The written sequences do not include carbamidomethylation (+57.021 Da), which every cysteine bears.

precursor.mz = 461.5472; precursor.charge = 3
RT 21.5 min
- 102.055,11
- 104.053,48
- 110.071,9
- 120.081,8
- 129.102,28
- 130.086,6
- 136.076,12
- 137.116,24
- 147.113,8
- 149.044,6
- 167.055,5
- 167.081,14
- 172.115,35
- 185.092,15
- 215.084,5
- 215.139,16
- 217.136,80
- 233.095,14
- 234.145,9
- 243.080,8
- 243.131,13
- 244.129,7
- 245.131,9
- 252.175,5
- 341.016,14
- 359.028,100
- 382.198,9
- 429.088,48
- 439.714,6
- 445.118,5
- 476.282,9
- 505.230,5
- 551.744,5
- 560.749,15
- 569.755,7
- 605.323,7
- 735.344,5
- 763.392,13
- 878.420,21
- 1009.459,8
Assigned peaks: 102.055 is immonium E, 104.053 is immonium M, 129.102 is y1-18, 130.086 is y1-17, 147.113 is y1, 217.136 is a2, 234.145 is y2, 245.131 is b2, 382.198 is y7^2+, 439.714 is y8^2+, 476.282 is y4, 505.230 is y9^2+, 560.749 is y10-18^2+, 569.755 is y10^2+, 605.323 is y5, 763.392 is y7, 878.420 is y8, 1009.459 is y9
Sequence: MIEMDGTENKSK
Estimated confidence: 99%
Chemical formula: C55H95N15O22S2
Protein: Alpha-enolase (ENO1, P06733)
Species: Homo sapiens
Stretches of unproven order: M1-I2, G6-T7, N9-K10

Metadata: Taxonomy: Homo sapiens. The study combines limited proteolysis with SILAC to find proteins whose conformation differs between the non-tumorigenic breast epithelial cell line MCF-10A and the breast cancer cell line MCF-7. Lysates from the two labelled cell lines were mixed and digested either with proteinase K then trypsin, or with trypsin alone. MCF-7 versus MCF-7 mixes served as a null control. Fragment ions were generated by HCD.